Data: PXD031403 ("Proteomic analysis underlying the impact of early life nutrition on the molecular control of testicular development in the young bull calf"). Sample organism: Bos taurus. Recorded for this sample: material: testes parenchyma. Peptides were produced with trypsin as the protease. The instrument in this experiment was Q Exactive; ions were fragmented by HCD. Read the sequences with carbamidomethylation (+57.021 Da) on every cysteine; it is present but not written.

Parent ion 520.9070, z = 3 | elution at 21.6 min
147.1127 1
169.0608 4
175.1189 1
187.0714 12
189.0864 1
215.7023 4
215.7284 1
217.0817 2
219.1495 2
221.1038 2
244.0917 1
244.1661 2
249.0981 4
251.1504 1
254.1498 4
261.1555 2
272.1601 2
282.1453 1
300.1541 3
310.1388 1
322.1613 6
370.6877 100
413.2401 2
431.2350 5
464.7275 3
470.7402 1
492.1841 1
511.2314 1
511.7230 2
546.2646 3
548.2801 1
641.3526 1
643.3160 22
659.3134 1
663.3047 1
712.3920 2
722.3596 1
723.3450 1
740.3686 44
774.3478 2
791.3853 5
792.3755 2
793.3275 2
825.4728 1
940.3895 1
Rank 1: DQASEGKDEDLEPK
ID confidence: highly likely
Mods: none; Molecular formula: C63H101N17O29; Monoisotopic mass: 1559.6951 Da; Matched intensity: 3%; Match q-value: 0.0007; From protein: Microtubule associated protein 1A (MAP1A, A0A3Q1M9Z4); Species: Bos taurus; Precursor neutral mass: 1559.699 Da; Order taken from the database: A3-E12
Fragment matches: 147.1127 y1, 244.1661 y2, 659.3134 y12^2, 723.3450 y13^2, 244.0917 b2
Probable second peptide in the scan: EGIPPDQQR (2+, m/z 520.26): 175.1189 y1, 187.0714 b2, 300.1541 b3, 431.2350 y3, 546.2646 y4, 643.3160 y5, 740.3686 y6